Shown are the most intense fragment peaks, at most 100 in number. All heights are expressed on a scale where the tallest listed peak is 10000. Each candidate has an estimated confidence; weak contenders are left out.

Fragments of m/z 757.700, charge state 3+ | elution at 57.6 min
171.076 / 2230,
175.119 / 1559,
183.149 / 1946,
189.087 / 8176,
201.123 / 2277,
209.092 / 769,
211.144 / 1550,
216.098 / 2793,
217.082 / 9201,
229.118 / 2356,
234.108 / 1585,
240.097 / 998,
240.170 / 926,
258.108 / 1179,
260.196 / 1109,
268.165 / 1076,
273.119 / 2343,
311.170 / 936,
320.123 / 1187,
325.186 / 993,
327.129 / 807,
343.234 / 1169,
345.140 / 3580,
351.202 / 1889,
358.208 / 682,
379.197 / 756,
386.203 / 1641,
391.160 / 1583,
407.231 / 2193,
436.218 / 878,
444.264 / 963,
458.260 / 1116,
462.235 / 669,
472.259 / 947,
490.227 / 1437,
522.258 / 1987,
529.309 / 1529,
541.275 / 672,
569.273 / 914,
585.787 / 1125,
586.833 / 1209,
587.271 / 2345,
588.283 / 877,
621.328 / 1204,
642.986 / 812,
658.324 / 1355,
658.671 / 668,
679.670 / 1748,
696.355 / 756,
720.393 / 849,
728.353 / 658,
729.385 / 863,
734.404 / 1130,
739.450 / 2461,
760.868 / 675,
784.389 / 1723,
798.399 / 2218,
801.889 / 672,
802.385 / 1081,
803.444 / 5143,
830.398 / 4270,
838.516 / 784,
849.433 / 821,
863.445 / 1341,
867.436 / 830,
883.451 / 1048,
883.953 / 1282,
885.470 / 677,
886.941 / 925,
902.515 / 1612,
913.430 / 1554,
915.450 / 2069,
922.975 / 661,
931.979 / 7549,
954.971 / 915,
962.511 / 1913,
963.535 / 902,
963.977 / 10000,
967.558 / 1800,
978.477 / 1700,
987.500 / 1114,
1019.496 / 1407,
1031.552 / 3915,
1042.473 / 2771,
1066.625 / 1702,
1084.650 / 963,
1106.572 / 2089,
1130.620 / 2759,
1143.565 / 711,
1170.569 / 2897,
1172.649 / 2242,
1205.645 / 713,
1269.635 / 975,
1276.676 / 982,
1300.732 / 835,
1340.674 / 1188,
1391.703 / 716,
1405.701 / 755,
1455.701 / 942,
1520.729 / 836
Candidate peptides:
1) SEQPGIGFDAVKEEYVDM(ox)IK	firm
Chemical formula: C100H155N23O35S; Calculated monoisotopic mass: 2270.0777 Da; Residues whose order the peaks leave open: S1-E2, I19-K20
Peaks accounted for:
189.087  a2+
217.082  b2+
260.196  y2+
268.165  internal-PGI
311.170  y5++
320.123  internal-GFD
325.186  internal-PGIG
327.129  b3-H2O+
343.234  y3-CH4SO+
345.140  b3+
391.160  internal-GFDA
407.231  y3+
458.260  y4-CH4SO+
522.258  y4+
585.787  y9++
621.328  y5+
642.986  y17+++
696.355  y12-CH4SO++
720.393  y6-CH4SO+
728.353  y12++
784.389  y6+
798.399  y14-CH4SO++
801.889  y13++
802.385  y13++ isotope
830.398  y14++
849.433  y7-CH4SO+
883.451  y16-CH4SO++
883.953  y16-CH4SO++ isotope
886.941  y15++
913.430  y7+
915.450  y16++
931.979  y17-CH4SO++
954.971  y17-H2O++
963.977  y17++
978.477  y8-CH4SO+
1019.496  y18-NH3++
1042.473  y8+
1106.572  y9-CH4SO+
1170.569  y9+
1205.645  y10-CH4SO+
1269.635  y10+
1276.676  y11-CH4SO+
1340.674  y11+
1391.703  y12-CH4SO+
1455.701  y12+

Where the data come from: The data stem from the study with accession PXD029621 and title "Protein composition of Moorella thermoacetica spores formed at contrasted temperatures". The sample analysed here came from Moorella thermoacetica ATCC 39073. Sample conditions: strain: ATCC 39073; material: spores; treatment: sporulation at 55 °C; medium: meat liver agar; extract: total spore protein extract. Proteins were digested with trypsin. Fragment spectra were generated by HCD and measured on Exactive Plus.